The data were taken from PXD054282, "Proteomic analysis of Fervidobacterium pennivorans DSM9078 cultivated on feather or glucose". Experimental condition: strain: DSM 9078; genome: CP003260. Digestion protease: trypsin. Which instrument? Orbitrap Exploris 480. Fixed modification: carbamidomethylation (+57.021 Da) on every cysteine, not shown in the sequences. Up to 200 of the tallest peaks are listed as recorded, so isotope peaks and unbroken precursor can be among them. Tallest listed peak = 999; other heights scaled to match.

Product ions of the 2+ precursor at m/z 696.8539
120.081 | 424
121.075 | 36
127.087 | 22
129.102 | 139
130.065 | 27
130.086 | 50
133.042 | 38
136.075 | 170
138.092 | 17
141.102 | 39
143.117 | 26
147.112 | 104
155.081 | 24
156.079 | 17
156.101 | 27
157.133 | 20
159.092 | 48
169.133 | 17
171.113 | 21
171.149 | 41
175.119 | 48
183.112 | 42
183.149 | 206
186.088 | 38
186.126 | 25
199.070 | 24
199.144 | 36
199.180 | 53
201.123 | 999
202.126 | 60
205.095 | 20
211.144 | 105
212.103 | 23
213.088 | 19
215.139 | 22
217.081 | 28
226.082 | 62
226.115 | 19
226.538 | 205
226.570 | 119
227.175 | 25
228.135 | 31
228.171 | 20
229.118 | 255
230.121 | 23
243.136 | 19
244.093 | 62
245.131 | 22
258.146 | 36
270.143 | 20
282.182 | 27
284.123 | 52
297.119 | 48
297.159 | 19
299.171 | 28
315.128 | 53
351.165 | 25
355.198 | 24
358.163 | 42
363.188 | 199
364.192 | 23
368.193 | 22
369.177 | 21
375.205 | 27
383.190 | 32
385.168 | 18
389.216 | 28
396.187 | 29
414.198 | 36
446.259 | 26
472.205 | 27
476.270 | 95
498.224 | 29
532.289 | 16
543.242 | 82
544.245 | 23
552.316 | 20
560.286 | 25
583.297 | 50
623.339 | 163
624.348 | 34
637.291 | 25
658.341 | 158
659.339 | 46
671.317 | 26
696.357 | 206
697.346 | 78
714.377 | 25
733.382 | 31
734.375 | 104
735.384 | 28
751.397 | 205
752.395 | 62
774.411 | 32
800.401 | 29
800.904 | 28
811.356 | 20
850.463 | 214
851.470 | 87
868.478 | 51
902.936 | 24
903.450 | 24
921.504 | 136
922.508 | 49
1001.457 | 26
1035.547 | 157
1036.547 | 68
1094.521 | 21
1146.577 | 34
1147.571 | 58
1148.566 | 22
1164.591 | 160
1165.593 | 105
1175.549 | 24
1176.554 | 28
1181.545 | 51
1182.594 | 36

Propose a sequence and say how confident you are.
1. DIENAVQFLSEK: confident, 99%

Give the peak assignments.
immonium F = 120.081; y1-H2O = 129.102; y1-NH3 = 130.086; internal AV-CO = 143.117; y1 = 147.112; internal AV = 171.113; internal NA = 186.088; internal SE-H2O = 199.070; a2 = 201.123; a2 13C = 202.126; internal IE-CO = 215.139; internal SE = 217.081; internal EN-H2O = 226.082; internal VQ = 228.135; b2 = 229.118; b2 13C = 230.121; internal IE = 243.136; internal EN = 244.093; y2-H2O = 258.146; internal ENA-H2O = 297.119; internal AVQ = 299.171; internal ENA = 315.128; b3 = 358.163; y3 = 363.188; y3 13C = 364.192; internal VQF = 375.205; internal QFL = 389.216; internal ENAV = 414.198; b4 = 472.205; y4 = 476.270; b5 = 543.242; b5 13C = 544.245; y5 = 623.339; y5 13C = 624.348; y6-H2O = 733.382; y6-NH3 = 734.375; y6-NH3 13C = 735.384; y6 = 751.397; y6 13C = 752.395; y7 = 850.463; y7 13C = 851.470; y8 = 921.504; y8 13C = 922.508; y9 = 1035.547; y9 13C = 1036.547; y10-H2O = 1146.577; y10-NH3 = 1147.571; y10-NH3 13C = 1148.566; y10 = 1164.591; y10 13C = 1165.593

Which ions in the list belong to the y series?
y1, y3, y4, y5, y6, y7, y8, y9 and y10.

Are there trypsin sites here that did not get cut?
The peptide contains none.